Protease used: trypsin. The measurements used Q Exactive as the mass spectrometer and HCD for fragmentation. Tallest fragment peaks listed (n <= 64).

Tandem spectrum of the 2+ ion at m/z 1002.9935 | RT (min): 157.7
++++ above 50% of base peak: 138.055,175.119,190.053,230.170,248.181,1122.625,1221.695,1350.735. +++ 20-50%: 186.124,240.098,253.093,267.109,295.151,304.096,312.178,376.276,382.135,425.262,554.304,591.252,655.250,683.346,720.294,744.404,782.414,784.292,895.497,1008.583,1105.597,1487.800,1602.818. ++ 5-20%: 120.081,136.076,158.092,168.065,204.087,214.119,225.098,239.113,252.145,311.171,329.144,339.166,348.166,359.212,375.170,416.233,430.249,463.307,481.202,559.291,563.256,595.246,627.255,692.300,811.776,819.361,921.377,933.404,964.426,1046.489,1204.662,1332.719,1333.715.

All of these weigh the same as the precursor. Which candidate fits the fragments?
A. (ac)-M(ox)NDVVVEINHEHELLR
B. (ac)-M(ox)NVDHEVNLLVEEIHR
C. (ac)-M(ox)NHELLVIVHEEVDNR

Answer: B
Per candidate, the matched b and y ions number 5 for A, 18 for B and 4 for C.

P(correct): 99%
What each peak is: y10 (1221.695), y9 (1122.625), y1 (175.119), b1 (190.053), y11 (1350.735), b6-CH4SO (720.294), y7 (895.497), y6 (782.414), b5-CH4SO (591.252), b2 (304.096), b2-CH4SO (240.098), y13 (1602.818), y3 (425.262), y4 (554.304), y12 (1487.800), y5 (683.346), int(DH) (253.093), int(HE) (267.109), y8 (1008.583), int(NV-CO) (186.124), b6 (784.292), int(DHE) (382.135), y2-NH3 (295.151), y2 (312.178), b5 (655.250), y9-NH3 (1105.597), y12^2+ (744.404), int(NV) (214.119), int(HE-CO) (239.113), int(DH-CO) (225.098), b9-CH4SO (1046.489), int(NVD) (329.144), b3-CH4SO (339.166), b8-CH4SO (933.404), int(VDHE) (481.202), y11-NH3 (1333.715), a3 (375.170), a5 (627.255), y1-NH3 (158.092), b7-CH4SO (819.361), y11-H2O (1332.719), y10-NH3 (1204.662)